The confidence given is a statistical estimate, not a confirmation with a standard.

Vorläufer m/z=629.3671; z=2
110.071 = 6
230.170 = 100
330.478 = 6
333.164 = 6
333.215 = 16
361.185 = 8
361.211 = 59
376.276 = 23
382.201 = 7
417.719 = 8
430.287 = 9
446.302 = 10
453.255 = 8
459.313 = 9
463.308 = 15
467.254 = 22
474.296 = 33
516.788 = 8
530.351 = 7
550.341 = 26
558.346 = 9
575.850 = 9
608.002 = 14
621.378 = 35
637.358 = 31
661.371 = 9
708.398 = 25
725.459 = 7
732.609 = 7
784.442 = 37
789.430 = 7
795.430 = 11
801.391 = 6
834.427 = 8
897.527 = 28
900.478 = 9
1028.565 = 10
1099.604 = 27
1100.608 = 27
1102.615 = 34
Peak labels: 376.276 [y1]; 463.308 [y2]; 550.341 [y3]; 621.378 [y4]; 784.442 [y5]; 897.527 [y6]; 361.211 [b1]; 474.296 [b2]; 637.358 [b3]; 708.398 [b4]; 795.430 [b5]; 333.215 [a1]; 446.302 [a2]; 230.170 [cleaved tag]
Possible peptides:
* (tmt)-MIYASSK(tmt), high, 99%
Mods: a TMT 6/10/11-plex tag on the N-terminus and a TMT 6/10/11-plex tag on K7 | Precursor error: -0.6 ppm | Explained intensity: 61% | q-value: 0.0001

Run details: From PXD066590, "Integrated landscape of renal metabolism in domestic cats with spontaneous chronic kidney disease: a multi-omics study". Material from Felis catus was analysed. Sample conditions: material: kidney medulla. The sample was digested using trypsin. The data come from Orbitrap Fusion Lumos.